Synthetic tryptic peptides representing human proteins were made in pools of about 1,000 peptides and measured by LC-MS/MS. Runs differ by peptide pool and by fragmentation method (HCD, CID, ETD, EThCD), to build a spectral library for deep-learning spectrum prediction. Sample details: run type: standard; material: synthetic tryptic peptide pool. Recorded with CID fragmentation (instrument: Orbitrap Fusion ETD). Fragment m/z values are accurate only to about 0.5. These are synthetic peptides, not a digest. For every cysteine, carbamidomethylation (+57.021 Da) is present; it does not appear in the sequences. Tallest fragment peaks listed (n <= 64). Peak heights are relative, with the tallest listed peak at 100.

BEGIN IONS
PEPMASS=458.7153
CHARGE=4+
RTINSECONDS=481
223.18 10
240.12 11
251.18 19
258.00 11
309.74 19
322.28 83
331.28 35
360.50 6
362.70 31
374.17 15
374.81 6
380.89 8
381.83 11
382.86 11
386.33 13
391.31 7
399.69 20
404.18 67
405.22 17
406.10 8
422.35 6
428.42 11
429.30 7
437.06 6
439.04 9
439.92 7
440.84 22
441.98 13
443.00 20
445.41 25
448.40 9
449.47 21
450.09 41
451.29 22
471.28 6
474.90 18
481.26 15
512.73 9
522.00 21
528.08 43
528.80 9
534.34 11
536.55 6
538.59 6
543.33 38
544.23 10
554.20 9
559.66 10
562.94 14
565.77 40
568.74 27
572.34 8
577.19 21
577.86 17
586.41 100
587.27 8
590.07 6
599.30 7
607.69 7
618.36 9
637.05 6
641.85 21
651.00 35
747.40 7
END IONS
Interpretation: HLTEHEHGTEEKPCK
Estimated probability: 0.99
Chemical formula: C76H118N24O27S; Monoisotopic mass: 1830.8319 Da; Precursor mass error: +0.1 ppm; Explained intensity: 48%; Bond coverage: 10 of 14; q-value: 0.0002; Measured neutral mass: 1830.832 Da; Specificity: one end was not made by the enzyme
Peak annotations: a2 = 223.18, b2 = 251.18, b5(2+) = 309.74, y5(2+) = 331.28, y9(3+) = 362.70, b6(2+) = 374.17, y3 = 404.18, y3 iso1 = 405.22, b7(2+) = 443.00, y8(2+) = 474.90, b4 = 481.26, b9(2+) = 522.00, y13(3+) = 528.08, y9(2+) = 543.33, y14(3+) = 565.77, b10(2+) = 586.41, y10(2+) = 607.69, b5 = 618.36, b11(2+) = 651.00, b6 = 747.40